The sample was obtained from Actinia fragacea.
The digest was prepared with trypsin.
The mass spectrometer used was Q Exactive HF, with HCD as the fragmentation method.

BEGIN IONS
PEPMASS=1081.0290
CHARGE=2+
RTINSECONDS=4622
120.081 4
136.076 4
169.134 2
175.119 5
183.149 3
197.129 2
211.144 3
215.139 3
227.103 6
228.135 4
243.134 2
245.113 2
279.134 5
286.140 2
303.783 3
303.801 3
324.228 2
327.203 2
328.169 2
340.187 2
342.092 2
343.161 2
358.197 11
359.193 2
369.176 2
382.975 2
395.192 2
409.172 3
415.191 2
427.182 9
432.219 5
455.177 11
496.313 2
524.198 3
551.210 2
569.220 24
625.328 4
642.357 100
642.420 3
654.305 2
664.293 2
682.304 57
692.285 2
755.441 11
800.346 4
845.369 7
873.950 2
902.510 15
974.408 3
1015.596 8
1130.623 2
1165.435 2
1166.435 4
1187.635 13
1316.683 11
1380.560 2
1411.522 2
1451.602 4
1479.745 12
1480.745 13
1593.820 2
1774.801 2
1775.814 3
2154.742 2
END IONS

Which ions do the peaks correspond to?
| m/z | ion |
|---|---|
| 175.119 | y1 |
| 432.219 | y3 |
| 642.357 | y5 |
| 755.441 | y6 |
| 902.510 | y7 |
| 1015.596 | y8 |
| 1130.623 | y9 |
| 1187.635 | y10 |
| 1316.683 | y11 |
| 1479.745 | y12 |
| 342.092 | b3 |
| 455.177 | b4 |
| 569.220 | b5 |
| 682.304 | b6 |
| 845.369 | b7 |
| 974.408 | b8 |
| 415.191 | y3-NH3 |
| 625.328 | y5-NH3 |
| 551.210 | b5-H2O |
| 664.293 | b6-H2O |
| 427.182 | a4 |
| 654.305 | a6 |
| 183.149 | IP-CO internal |
| 211.144 | IP internal |
| 228.135 | LN internal |
| 286.140 | GDI internal |
| 324.228 | IPI internal |
| 343.161 | DLN internal |
| 120.081 | immonium F |
| 136.076 | immonium Y |
| 1480.745 | y12 M+1 |

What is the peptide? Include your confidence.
{"(pyro)-QDDLNLYEGDIFIPIQER": "99%"}